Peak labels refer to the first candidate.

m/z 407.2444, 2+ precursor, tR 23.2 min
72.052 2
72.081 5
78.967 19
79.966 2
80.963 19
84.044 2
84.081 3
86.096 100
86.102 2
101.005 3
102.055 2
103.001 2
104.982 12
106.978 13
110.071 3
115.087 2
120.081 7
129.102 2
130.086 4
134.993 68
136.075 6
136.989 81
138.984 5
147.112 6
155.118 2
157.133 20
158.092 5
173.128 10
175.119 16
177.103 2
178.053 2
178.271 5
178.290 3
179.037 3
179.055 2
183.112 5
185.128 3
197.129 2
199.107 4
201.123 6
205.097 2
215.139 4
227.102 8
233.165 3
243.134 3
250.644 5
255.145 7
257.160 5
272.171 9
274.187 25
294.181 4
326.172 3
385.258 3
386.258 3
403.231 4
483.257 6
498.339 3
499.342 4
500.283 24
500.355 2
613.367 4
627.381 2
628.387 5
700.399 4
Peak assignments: L/I immonium = 86.096, y2 = 274.187, y4 = 500.283, y1 = 175.119, a2 = 173.128, b2 = 201.123, y4-NH3 = 483.257, y4²⁺ = 250.644, b2-H2O = 183.112, y2-NH3 = 257.160, V immonium = 72.081, y1-NH3 = 158.092, y6 = 700.399, y3 = 403.231, y5 = 613.367, int(PEV) = 326.172, E-H2O immonium = 84.044, E immonium = 102.055
Proposed sequence: LSLPEVR
Estimated confidence: confident, 99%
Chemical formula: C36H64N10O11
Precursor mass error: -1.7 ppm
Explained intensity: 39%
Backbone bonds with an ion: 6 of 6
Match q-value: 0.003
From protein: Probable serine carboxypeptidase CPVL (CPVL, Q9H3G5)
Location: 333-339
Organism: Homo sapiens
Order taken from the database: none

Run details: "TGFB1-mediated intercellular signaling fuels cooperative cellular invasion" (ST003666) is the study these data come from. The biological material was derived from Homo sapiens. The sample: material: conditioned medium; strain: follower subpopulation. Protease used: trypsin. Fragmentation by HCD; spectra measured on Thermo Orbitrap Fusion Lumos Tribrid.